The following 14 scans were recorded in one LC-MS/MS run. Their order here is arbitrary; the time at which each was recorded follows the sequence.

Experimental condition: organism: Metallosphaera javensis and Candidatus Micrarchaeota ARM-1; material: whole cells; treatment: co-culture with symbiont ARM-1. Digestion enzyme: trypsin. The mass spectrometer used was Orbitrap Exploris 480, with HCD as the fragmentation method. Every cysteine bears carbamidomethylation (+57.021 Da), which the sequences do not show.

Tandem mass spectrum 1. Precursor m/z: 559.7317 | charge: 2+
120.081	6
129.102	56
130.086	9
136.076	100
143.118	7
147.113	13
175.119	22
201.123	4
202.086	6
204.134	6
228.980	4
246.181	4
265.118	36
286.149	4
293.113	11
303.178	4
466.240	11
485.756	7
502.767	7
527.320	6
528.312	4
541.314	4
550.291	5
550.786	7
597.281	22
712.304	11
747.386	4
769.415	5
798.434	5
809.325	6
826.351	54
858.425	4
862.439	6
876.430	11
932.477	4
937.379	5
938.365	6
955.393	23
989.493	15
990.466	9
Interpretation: YENDMYQR, 0.99
What each peak is: imm Y (136.076), y1 (175.119), a2 (265.118), y2-NH3 (286.149), b2 (293.113), y2 (303.178), y3 (466.240), y4 (597.281), y5 (712.304), y6-NH3 (809.325), y6 (826.351), y7-H2O (937.379), y7-NH3 (938.365), y7 (955.393)
Recorded at 22.4 min

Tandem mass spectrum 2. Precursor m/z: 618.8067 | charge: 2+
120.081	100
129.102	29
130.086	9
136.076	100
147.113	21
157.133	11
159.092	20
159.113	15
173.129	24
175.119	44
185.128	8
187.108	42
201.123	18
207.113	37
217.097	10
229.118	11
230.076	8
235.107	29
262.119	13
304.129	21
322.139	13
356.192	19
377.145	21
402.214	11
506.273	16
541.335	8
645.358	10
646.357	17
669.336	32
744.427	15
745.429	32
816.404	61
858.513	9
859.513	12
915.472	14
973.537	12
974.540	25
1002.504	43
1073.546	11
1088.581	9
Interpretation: YASVFYSPFR, 0.99
What each peak is: imm F (120.081), imm Y (136.076), internal SV-CO (159.113), y1 (175.119), internal SV (187.108), a2 (207.113), b2-H2O (217.097), b2 (235.107), b3-H2O (304.129), b3 (322.139), y3-NH3 (402.214), y4 (506.273), y5 (669.336), y6 (816.404), y7 (915.472), y8 (1002.504), y9 (1073.546)
Recorded at 56.3 min

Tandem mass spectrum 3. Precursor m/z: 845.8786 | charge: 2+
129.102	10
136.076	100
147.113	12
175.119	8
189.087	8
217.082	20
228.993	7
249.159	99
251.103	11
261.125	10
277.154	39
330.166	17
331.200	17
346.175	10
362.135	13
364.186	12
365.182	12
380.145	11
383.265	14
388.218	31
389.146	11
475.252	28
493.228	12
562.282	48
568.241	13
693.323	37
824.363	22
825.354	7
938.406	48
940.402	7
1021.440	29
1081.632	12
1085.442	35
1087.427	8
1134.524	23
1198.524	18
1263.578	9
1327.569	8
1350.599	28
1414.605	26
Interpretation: IYSELM[+15.9949]NMMSSGPSK, 0.99
What each peak is: y1-H2O (129.102), imm Y (136.076), y1 (147.113), internal SE-CO (189.087), internal SE (217.082), a2 (249.159), internal YS (251.103), internal LM[+15.9949] (261.125), b2 (277.154), internal SEL (330.166), y3 (331.200), b3-H2O (346.175), internal YSE-H2O (362.135), b3 (364.186), internal YSE (380.145), y4 (388.218), y5 (475.252), b4 (493.228), y6 (562.282), y7 (693.323), y8 (824.363), y9 (938.406), y10-CH4SO (1021.440), y10 (1085.442), y11-CH4SO (1134.524), y11 (1198.524), y12-CH4SO (1263.578), y12 (1327.569), y13-CH4SO (1350.599), y13 (1414.605)
Recorded at 50.0 min

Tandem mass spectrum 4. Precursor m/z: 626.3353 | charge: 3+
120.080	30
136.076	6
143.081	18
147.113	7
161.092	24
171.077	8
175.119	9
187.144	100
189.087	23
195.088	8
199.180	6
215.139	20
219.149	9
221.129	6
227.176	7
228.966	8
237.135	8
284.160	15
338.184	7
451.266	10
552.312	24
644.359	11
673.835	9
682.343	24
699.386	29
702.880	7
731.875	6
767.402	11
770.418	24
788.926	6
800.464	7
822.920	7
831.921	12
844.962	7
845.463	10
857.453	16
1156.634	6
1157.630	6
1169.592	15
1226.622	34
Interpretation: STLIVHGPNTSAFTLYR, 0.99
What each peak is: imm F (120.080), imm Y (136.076), a2 (161.092), b2-H2O (171.077), y1 (175.119), internal TL-CO (187.144), b2 (189.087), internal HG (195.088), internal LI-CO (199.180), internal TL (215.139), internal LI (227.176), internal VH (237.135), b3-H2O (284.160), y2 (338.184), y3 (451.266), y4 (552.312), y12-NH3++ (673.835), y12++ (682.343), y5 (699.386), y13++ (731.875), y6 (770.418), y15++ (844.962), y15++ isotope (845.463), y7 (857.453), y10 (1169.592), y11 (1226.622)
Recorded at 49.6 min

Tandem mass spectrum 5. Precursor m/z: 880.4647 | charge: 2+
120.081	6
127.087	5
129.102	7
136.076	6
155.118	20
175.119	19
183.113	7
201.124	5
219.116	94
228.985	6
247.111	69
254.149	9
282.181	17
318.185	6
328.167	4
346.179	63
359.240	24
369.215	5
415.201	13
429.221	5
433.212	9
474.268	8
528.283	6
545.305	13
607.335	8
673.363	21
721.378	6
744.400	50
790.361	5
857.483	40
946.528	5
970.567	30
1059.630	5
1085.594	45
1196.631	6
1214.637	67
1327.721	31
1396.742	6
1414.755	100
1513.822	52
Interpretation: M[+15.9949]VVSLEDLLAQADALR, 0.99
What each peak is: y1 (175.119), b2-CH4SO (183.113), internal SL (201.124), a2 (219.116), b2 (247.111), b3-CH4SO (282.181), a3 (318.185), b3-H2O (328.167), b3 (346.179), y3 (359.240), b4-CH4SO (369.215), b4-H2O (415.201), b4 (433.212), y4 (474.268), b5-H2O (528.283), y5 (545.305), y6 (673.363), y7 (744.400), b7 (790.361), y8 (857.483), y9 (970.567), y10 (1085.594), y11-H2O (1196.631), y11 (1214.637), y12 (1327.721), y13-H2O (1396.742), y13 (1414.755), y14 (1513.822)
Recorded at 76.5 min

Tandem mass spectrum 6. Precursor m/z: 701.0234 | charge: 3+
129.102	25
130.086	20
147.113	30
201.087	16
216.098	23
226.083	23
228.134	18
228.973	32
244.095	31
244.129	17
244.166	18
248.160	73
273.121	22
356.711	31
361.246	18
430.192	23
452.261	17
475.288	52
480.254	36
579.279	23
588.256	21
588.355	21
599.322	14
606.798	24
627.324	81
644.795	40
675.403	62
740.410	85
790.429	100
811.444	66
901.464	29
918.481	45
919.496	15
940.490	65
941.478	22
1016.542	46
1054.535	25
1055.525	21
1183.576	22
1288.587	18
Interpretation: SGVVHFIAENEQDSINITK, 0.99
What each peak is: y1-H2O (129.102), y1-NH3 (130.086), y1 (147.113), internal AE (201.087), internal EN-CO (216.098), internal EN-H2O (226.083), internal IN (228.134), internal EN (244.095), b3 (244.129), y2 (248.160), y3 (361.246), internal DSIN (430.192), a5 (452.261), y4 (475.288), b5 (480.254), b6 (627.324), y6 (675.403), b7 (740.410), y7 (790.429), b8 (811.444), y8-NH3 (901.464), y8 (918.481), b9 (940.490), b10 (1054.535), b11 (1183.576)
Recorded at 47.8 min

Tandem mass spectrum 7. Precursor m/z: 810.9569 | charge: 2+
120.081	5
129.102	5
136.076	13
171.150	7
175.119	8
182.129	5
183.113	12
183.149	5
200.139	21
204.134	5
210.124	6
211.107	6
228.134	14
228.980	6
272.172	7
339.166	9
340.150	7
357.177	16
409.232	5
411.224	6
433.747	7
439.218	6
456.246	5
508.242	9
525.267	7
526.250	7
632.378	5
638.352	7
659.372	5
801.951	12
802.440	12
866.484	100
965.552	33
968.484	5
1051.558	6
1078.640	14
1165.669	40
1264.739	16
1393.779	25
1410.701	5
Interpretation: QVEVSIVPHAISSVR, 0.99
What each peak is: y1 (175.119), a2 (200.139), b2-H2O (210.124), b2-NH3 (211.107), b2 (228.134), b3-H2O (339.166), b3-NH3 (340.150), b3 (357.177), y8++ (433.747), b4-NH3 (439.218), b4 (456.246), b5-H2O (525.267), b5-NH3 (526.250), y6 (632.378), b6-H2O (638.352), precursor-H2O++ (801.951), precursor-NH3++ (802.440), y8 (866.484), y9 (965.552), y10 (1078.640), y11 (1165.669), y12 (1264.739), y13 (1393.779)
Recorded at 44.0 min

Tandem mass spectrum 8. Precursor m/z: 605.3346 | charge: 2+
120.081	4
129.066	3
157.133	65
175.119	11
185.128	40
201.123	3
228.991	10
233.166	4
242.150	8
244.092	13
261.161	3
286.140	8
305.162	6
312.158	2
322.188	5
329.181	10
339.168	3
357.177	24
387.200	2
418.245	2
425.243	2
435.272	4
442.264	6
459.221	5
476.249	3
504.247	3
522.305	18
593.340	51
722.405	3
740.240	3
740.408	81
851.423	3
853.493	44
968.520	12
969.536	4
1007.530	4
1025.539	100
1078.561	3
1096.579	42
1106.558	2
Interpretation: LAGDLFASLFR, 0.99
What each peak is: imm F (120.081), internal AG (129.066), a2 (157.133), y1 (175.119), b2 (185.128), internal SL (201.123), internal LF-CO (233.166), b3 (242.150), internal AGD (244.092), internal LF (261.161), internal GDL (286.140), y2-NH3 (305.162), y2 (322.188), a4 (329.181), b4-H2O (339.168), b4 (357.177), y3-NH3 (418.245), y3 (435.272), y8-NH3++ (476.249), y4 (522.305), y5 (593.340), y6-H2O (722.405), y6 (740.408), y7 (853.493), y8 (968.520), y9-H2O (1007.530), y9 (1025.539), y10-H2O (1078.561), y10 (1096.579)
Recorded at 75.4 min

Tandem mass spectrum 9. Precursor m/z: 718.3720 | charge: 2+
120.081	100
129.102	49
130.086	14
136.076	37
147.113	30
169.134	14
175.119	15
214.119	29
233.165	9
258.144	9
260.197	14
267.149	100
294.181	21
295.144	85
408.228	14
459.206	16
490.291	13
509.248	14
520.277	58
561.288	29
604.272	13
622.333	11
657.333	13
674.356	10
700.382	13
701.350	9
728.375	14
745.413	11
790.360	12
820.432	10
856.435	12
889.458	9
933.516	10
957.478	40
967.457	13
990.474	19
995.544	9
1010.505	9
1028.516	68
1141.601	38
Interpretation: FFIATQAHPEFK, 0.99
What each peak is: imm F (120.081), y1-H2O (129.102), y1-NH3 (130.086), y1 (147.113), a2 (267.149), y2 (294.181), b2 (295.144), b3 (408.228), y4 (520.277), y5 (657.333), y6 (728.375), y7 (856.435), y8 (957.478), y9-H2O (1010.505), y9 (1028.516), y10 (1141.601)
Recorded at 40.5 min

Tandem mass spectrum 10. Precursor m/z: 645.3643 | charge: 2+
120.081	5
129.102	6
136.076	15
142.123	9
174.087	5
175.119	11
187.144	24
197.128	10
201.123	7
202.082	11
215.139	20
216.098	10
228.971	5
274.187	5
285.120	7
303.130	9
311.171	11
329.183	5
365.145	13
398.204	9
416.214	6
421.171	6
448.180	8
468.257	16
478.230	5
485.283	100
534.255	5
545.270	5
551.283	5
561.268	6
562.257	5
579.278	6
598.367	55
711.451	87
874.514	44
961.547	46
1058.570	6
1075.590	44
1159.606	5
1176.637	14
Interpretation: ITNSYILPGGVR, 0.99
What each peak is: imm Y (136.076), internal NS-CO (174.087), y1 (175.119), a2 (187.144), b2-H2O (197.128), internal NS (202.082), b2 (215.139), internal TN (216.098), y2 (274.187), internal TNS-H2O (285.120), internal TNS (303.130), b3-H2O (311.171), b3 (329.183), internal NSY (365.145), b4-H2O (398.204), b4 (416.214), y5-NH3 (468.257), internal NSYI (478.230), y5 (485.283), a5 (551.283), b5-H2O (561.268), b5 (579.278), y6 (598.367), y7 (711.451), y8 (874.514), y9 (961.547), y10-NH3 (1058.570), y10 (1075.590), y11-NH3 (1159.606), y11 (1176.637)
Recorded at 43.2 min

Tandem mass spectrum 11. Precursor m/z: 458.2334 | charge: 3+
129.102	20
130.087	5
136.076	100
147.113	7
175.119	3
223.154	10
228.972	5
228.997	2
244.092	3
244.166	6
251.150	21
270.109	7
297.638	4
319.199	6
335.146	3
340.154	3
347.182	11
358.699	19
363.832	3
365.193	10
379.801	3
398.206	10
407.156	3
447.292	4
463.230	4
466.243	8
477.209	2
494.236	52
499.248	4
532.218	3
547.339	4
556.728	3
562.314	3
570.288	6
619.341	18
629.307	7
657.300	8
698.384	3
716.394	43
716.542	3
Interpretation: HLNEYPGDKTAK, 0.99
What each peak is: y1-H2O (129.102), y1-NH3 (130.087), imm Y (136.076), y1 (147.113), a2 (223.154), internal NE (244.092), b2 (251.150), internal PGD (270.109), y3 (319.199), b3-H2O (347.182), y7++ (358.699), b3 (365.193), internal PGDK (398.206), internal NEY (407.156), y4 (447.292), a4 (466.243), b4-NH3 (477.209), b4 (494.236), internal PGDKT (499.248), y5 (562.314), internal PGDKTA (570.288), y6 (619.341), a5 (629.307), b5 (657.300), y7-H2O (698.384), y7 (716.394)
Recorded at 16.8 min

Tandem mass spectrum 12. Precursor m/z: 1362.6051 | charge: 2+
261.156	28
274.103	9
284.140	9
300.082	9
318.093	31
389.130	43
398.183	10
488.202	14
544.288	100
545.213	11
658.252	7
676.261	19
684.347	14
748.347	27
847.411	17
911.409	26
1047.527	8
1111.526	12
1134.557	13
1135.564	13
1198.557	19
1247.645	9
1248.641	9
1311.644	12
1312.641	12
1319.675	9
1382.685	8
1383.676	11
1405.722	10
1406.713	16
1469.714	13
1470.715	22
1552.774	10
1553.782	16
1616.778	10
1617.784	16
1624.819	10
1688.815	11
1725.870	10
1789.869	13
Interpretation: DSDAVGMMETAFSALSSIYGM[+15.9949]PWNK, 0.99
What each peak is: y2 (261.156), internal SDA (274.103), internal PW (284.140), b3-H2O (300.082), b3 (318.093), b4 (389.130), internal PWN (398.183), b5 (488.202), y4 (544.288), b7-H2O (658.252), b7 (676.261), y6-CH4SO (684.347), y6 (748.347), y7-CH4SO (847.411), y7 (911.409), y9-CH4SO (1047.527), y9 (1111.526), y10-CH4SO (1134.557), y10-CH4SO isotope (1135.564), y10 (1198.557), y11-CH4SO (1247.645), y11-CH4SO isotope (1248.641), y11 (1311.644), y11 isotope (1312.641), y12 (1382.685), y12 isotope (1383.676), y13 (1469.714), y13 isotope (1470.715), y14-CH4SO (1552.774), y14-CH4SO isotope (1553.782), y14 (1616.778), y14 isotope (1617.784)
Recorded at 81.8 min

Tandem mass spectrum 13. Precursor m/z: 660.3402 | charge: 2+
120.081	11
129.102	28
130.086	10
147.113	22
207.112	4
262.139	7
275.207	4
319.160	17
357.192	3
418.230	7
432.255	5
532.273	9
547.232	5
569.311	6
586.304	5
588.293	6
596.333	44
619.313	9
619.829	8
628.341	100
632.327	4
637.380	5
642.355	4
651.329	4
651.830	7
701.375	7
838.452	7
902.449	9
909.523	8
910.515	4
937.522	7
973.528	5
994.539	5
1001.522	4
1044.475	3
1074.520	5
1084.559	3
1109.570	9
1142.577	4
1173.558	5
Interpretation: RM[+15.9949]GQVISNVGDK, 0.99
What each peak is: y1-H2O (129.102), y1-NH3 (130.086), y1 (147.113), y2 (262.139), y3 (319.160), y4 (418.230), y5 (532.273), b5 (588.293), y6 (619.313), precursor-CH4SO++ (628.341), b6-CH4SO (637.380), precursor-H2O++ (651.329), precursor-NH3++ (651.830), b6 (701.375), b8-CH4SO (838.452), b8 (902.449), b9-CH4SO (937.522), a9 (973.528), b10-CH4SO (994.539), b9 (1001.522), b11-CH4SO (1109.570), b11 (1173.558)
Recorded at 18.9 min

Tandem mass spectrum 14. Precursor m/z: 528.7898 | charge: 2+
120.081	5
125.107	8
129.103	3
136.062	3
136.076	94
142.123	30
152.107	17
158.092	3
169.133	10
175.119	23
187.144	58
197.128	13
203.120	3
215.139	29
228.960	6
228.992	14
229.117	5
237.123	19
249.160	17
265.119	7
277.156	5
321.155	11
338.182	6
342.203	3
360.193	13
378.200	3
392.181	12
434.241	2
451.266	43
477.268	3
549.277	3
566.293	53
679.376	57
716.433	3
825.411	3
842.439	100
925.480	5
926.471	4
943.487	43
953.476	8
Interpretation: LTYLDLYR, 0.99
What each peak is: imm Y (136.076), y1-NH3 (158.092), y1 (175.119), a2 (187.144), b2-H2O (197.128), b2 (215.139), internal LD (229.117), internal TY-CO (237.123), internal YL-CO (249.160), internal TY (265.119), internal YL (277.156), y2-NH3 (321.155), y2 (338.182), internal LDL (342.203), b3-H2O (360.193), b3 (378.200), internal YLD (392.181), y3-NH3 (434.241), y3 (451.266), y4 (566.293), y5 (679.376), y6-NH3 (825.411), y6 (842.439), y7-H2O (925.480), y7 (943.487)
Recorded at 54.1 min